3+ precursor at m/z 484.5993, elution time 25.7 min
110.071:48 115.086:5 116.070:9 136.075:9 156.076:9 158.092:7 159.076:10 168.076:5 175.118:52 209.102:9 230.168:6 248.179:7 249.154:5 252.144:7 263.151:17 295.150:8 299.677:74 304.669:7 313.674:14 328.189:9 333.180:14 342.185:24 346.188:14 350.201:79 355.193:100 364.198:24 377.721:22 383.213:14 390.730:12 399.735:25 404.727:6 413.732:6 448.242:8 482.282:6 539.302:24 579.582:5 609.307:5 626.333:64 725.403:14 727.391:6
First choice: [TMT6plex]-TH[Carbamidomethyl]TTVSGVAHR [favoured]
Neutral mass: 1450.776 Da
Labelled peaks: 110.07 [immonium H], 158.09 [y1-NH3], 175.12 [y1], 209.10 [internal AH], 230.17 [whole tag], 263.15 [b2 2+], 295.15 [y2-NH3], 304.67 [b3-H2O 2+], 313.67 [b3 2+], 355.19 [b4-H2O 2+], 364.20 [b4 2+], 383.21 [y3], 404.73 [b5-H2O 2+], 413.73 [b5 2+], 448.24 [b6-H2O 2+], 482.28 [y4], 539.30 [y5], 609.31 [y6-NH3], 725.40 [y7], 727.39 [b4]

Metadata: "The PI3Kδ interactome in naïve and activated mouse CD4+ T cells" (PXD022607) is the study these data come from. The sample is from Mus musculus. Conditions of this sample: material: CD4+ T cell blasts; extract: streptavidin affinity purification; mixed: p110δ-AviTag vs control pull-down, unstimulated vs TCR-stimulated. Enzyme used for proteolysis: trypsin. Spectra were acquired by HCD fragmentation; the instrument was Q Exactive Plus.